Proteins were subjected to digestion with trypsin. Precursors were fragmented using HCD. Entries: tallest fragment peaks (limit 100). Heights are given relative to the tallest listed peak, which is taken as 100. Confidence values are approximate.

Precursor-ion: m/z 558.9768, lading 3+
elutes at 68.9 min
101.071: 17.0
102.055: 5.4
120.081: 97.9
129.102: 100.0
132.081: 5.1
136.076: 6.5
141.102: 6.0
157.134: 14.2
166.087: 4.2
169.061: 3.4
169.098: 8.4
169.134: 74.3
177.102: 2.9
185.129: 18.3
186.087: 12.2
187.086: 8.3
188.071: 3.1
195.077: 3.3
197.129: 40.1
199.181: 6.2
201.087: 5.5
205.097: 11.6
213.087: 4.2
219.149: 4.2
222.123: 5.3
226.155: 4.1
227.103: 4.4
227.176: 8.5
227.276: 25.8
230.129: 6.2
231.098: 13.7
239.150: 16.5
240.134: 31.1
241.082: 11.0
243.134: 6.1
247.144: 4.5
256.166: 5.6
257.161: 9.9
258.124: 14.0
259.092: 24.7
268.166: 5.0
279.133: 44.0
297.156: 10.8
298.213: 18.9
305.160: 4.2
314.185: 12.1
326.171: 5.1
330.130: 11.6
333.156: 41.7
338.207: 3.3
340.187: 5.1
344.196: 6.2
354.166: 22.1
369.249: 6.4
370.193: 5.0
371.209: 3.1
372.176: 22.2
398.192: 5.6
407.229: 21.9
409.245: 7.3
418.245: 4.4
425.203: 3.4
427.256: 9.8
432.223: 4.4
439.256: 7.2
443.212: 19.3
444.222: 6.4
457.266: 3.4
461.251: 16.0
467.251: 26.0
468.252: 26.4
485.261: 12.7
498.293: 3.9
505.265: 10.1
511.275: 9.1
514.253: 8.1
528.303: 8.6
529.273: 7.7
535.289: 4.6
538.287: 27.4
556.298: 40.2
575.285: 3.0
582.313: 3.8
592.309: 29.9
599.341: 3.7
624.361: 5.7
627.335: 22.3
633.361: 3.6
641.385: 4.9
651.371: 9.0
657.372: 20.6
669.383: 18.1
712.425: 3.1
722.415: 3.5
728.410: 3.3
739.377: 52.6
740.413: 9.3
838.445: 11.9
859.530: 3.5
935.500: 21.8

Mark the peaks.
immonium F 120.081; int(PV-28) 169.134; y6 739.377; y2 279.133; int(FGQ) 333.156; b5 556.298; int(PV) 197.129; y5 592.309; b5-18 538.287; y8(2+) 468.252; b4-18 467.251; b2 259.092; b3 372.176; b3-18 354.166; y3 407.229; y8 935.500; int(PVFGQK) 657.372; int(LLA) 298.213; int(LA) 185.129; b6 669.383; immonium Q 101.071; int(FGQK) 461.251; int(LA-28) 157.134; a2 231.098; b4 485.261; int(GQ) 186.087; int(GQK) 314.185; y7 838.445; int(FG) 205.097; b2-18 241.082; int(QK) 257.161; int(ELLA) 427.256; b7 740.413; b6-18 651.371; a5 528.303; int(LL) 227.176; int(AP) 169.098; int(PVFGQ) 529.273; immonium Y 136.076; int(LAIA) 369.249; int(PVF) 344.196; int(LL-28) 199.181; int(EL) 243.134; int(AP-28) 141.102; int(AIA) 256.166; a1 102.055; int(APV) 268.166; y6(2+) 370.193; a6 641.385; y4 535.289; int(VF) 247.144; int(VFGQ) 432.223; int(VF-28) 219.149; int(KP) 226.155; b7-18 722.415; a4 457.266; a7 712.425; y5-17 575.285; int(FG-28) 177.102

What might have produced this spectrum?
  EELLAIAPVFGQKPY	99%

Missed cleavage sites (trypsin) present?
No, none.